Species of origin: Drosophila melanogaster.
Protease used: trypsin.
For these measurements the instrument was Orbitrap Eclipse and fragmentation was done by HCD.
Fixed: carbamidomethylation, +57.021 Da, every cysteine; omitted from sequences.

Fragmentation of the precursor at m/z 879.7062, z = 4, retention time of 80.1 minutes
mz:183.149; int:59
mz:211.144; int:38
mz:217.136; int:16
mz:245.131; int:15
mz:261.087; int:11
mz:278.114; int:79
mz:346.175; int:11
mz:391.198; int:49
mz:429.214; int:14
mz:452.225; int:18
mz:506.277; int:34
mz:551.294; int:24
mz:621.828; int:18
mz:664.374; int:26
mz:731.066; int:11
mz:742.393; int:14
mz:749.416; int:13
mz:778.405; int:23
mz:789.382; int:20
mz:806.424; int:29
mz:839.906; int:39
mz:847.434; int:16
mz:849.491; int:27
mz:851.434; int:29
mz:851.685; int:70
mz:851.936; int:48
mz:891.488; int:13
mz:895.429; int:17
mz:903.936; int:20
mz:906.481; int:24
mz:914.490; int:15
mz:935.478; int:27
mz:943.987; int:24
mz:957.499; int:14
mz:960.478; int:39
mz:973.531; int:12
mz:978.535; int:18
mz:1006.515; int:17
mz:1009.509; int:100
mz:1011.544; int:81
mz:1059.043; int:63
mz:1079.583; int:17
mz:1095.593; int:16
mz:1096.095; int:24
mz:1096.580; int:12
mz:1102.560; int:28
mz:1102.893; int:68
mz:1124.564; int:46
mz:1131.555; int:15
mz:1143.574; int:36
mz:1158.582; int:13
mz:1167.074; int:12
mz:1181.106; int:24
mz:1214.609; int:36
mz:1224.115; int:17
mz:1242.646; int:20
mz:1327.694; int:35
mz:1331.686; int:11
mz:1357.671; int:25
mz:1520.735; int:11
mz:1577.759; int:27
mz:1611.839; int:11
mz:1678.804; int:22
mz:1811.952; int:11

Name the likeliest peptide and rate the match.
LPPTFLDASKIANEVLQTGYDYTEGKIVYNR
P(correct): 0.99

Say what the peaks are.
183.15	a2
211.14	b2
346.18	internal PTF
452.23	y3
551.29	y4
621.83	y10++
664.37	y5
789.38	y13++
839.91	y14++
849.49	y7
851.43	y30++++
851.69	y30++++ 13C
851.94	y30++++ 13C2
895.43	y15-NH3++
903.94	y15++
960.48	y16++
978.54	y8
1079.58	y9
1102.56	y29+++
1102.89	y29+++ 13C
1131.56	y19++
1167.07	y20++
1214.61	y21-H2O++
1242.65	y10
1357.67	y11
1520.74	y12
1577.76	y13
1678.80	y14
Likely interfering peptide: YNLMVMQFGQVLAHDISQTSSIR, 3+, precursor 880.11. Ions: b2 278.11, b3 391.20, y7 778.41, y8 891.49, y9 1006.52, y10 1143.57, y12 1327.69, y15 1611.84